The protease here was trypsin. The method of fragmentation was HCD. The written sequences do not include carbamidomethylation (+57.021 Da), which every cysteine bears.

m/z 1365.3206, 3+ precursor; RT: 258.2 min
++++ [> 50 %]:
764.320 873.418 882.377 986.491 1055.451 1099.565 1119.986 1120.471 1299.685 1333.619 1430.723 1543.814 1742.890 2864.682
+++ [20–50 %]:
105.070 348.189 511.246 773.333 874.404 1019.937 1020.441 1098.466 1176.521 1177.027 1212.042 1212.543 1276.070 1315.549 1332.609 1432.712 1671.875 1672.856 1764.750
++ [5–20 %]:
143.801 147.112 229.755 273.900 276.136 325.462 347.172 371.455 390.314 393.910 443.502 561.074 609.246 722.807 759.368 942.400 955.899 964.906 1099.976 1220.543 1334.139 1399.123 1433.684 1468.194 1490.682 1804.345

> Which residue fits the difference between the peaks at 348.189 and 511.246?
A gap of 163.057 fits tyrosine (Y), residue mass 163.063.

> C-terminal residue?
That is lysine (K).

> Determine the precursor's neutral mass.
The value is 4092.940 Da, the product of (m/z − 1.00728) and 3.

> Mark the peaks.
{"y1": 147.112, "internal AFQ": 347.172, "y3": 348.189, "y4": 511.246, "b12(2+)": 722.807, "y6": 759.368, "b13-H2O(2+)": 764.320, "b13(2+)": 773.333, "y7": 873.418, "b15(2+)": 882.377, "b16(2+)": 955.899, "y8": 986.491, "b17(2+)": 1019.937, "b17(2+)+i": 1020.441, "b18(2+)": 1055.451, "y9": 1099.565, "b19(2+)": 1119.986, "b20(2+)": 1176.521, "b20(2+)+i": 1177.027, "b21(2+)": 1212.042, "b21(2+)+i": 1212.543, "b22(2+)": 1276.070, "y11": 1299.685, "b11": 1315.549, "b23(2+)": 1332.609, "y12": 1430.723, "y13": 1543.814, "y14": 1671.875, "y15": 1742.890}

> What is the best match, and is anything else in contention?
[Carbamyl]-PEEVHHGEEEVETFAFQAEIAQLMSLIINTFYSNK
Confidence: very high